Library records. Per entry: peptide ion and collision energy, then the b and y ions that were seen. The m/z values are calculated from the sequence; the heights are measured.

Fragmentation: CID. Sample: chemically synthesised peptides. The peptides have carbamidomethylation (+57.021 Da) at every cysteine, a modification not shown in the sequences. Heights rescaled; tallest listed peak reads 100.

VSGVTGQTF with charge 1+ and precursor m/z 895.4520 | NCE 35
267.134	2	y2
343.198	5	b4
395.193	7	y3
444.245	15	b5
452.214	3	y4
501.267	11	b6
553.262	58	y5
629.325	100	b7
652.330	8	y6
709.352	38	y7
730.373	87	b8
796.384	10	y8

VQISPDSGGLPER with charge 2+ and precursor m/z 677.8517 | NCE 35
228.134	34	b2
314.674	2	y6^2
341.218	20	b3
401.214	42	y3
428.250	20	b4
464.230	10	y9^2
507.746	3	y10^2
514.298	3	y4
564.288	10	y11^2
571.320	4	y5
628.341	17	y6
640.330	4	b6
715.373	9	y7
727.362	3	b7
784.384	2	b8
830.400	3	y8
841.405	3	b9
927.453	100	y9
954.489	31	b10
1014.485	89	y10
1127.569	85	y11
1180.584	2	b12

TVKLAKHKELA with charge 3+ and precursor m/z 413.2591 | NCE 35
201.123	13	b2
203.139	3	y2
299.171	72	y5^2
321.221	10	b6^2
329.218	1	b3
363.219	1	y6^2
389.750	10	b7^2
398.737	55	y7^2
442.302	9	b4
453.798	5	b8^2
455.279	14	y8^2
460.277	9	y4
513.340	9	b5
518.319	7	b9^2
519.327	100	y9^2
568.861	9	y10^2
574.861	34	b10^2
597.336	22	y5
641.434	15	b6
725.430	1	y6
796.468	1	y7

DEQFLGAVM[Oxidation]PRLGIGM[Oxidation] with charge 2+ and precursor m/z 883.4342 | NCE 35
373.135	4	b3
393.180	1	y4
506.264	2	y5
520.204	10	b4
623.836	2	y12^2
633.288	13	b5
662.365	2	y6
687.348	1	b12^2
690.309	5	b6
697.370	4	y13^2
715.858	6	b13^2
759.418	100	y7
761.346	24	b7
772.401	6	b14^2
800.911	8	b15^2
825.921	7	y15^2
860.415	35	b8
906.454	68	y8
1005.522	26	y9
1007.450	54	b9
1076.559	13	y10
1104.503	1	b10
1133.581	56	y11
1246.665	12	y12
1260.604	2	b11
1373.688	4	b12
1393.733	3	y13
1543.794	4	b14
1600.815	1	b15

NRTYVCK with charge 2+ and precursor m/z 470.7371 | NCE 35
147.113	12	y1
268.135	4	b4^2
271.151	13	b2
285.141	2	y4^2
307.143	40	y2
317.669	5	b5^2
335.665	41	y5^2
372.199	4	b3
397.684	5	b6^2
406.212	13	y3
413.716	14	y6^2
535.262	17	b4
569.275	5	y4
634.331	100	b5
670.323	12	y5
794.361	46	b6